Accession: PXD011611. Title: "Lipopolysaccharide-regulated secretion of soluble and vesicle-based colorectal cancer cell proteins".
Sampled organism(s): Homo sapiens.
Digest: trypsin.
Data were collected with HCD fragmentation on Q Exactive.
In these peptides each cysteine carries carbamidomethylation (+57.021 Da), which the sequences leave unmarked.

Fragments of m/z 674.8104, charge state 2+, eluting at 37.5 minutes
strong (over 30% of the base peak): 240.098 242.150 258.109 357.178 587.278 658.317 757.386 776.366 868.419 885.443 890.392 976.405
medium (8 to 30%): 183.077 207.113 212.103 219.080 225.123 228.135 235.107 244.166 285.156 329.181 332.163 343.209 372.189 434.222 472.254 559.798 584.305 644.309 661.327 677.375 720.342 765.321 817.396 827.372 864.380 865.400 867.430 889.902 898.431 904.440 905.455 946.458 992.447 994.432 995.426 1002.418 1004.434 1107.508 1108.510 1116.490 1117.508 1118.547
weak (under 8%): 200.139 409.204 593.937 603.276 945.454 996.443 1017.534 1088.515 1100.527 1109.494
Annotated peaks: no ion series assigned
Plausible peptides: unidentified